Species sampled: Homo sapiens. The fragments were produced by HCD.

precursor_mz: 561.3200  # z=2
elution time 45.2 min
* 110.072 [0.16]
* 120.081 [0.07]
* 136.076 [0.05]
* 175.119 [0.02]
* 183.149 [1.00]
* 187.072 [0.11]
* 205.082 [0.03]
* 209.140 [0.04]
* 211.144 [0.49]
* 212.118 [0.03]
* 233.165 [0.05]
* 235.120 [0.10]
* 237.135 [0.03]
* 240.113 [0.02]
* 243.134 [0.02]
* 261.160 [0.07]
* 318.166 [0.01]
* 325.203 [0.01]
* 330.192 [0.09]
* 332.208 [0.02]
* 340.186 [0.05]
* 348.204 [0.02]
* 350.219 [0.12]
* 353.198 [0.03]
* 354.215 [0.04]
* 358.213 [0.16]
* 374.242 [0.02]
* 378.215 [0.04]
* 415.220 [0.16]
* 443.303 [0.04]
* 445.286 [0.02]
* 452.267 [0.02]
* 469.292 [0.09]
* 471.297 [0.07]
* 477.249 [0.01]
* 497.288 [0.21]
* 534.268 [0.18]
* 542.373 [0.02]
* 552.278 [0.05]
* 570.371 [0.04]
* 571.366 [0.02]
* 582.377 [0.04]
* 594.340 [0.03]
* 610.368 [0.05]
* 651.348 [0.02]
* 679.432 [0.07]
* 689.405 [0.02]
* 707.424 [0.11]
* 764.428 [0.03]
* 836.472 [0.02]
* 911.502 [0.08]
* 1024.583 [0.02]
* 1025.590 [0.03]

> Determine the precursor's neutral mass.
First m/z − 1.00728, then × 2: 1120.625 Da.

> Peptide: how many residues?
Residues: 10.

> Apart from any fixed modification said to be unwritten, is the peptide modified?
None to report.

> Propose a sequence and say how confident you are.
PLFLVHPIEG (prob. 99%)

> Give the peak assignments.
110.072  imm. H
120.081  imm. F
183.149  a2
187.072  y2-18
205.082  y2
209.140  int. VH-28
211.144  b2
233.165  int. LF-28
235.120  int. HP
237.135  int. VH
243.134  int. IE
261.160  int. LF
318.166  y3
340.186  int. PIE
348.204  int. HPI
350.219  int. LVH
354.215  b6(2+)
358.213  b3
374.242  int. LFL
415.220  y4
443.303  a4
471.297  b4
477.249  int. HPIE
497.288  int. FLVH
534.268  y5-18
542.373  a5
552.278  y5
570.371  b5
651.348  y6
679.432  a6
707.424  b6
764.428  y7
911.502  y8
1024.583  y9
1025.590  y9 13C

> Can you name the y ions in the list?
y2, y3, y4, y5, y6, y7, y8 and y9.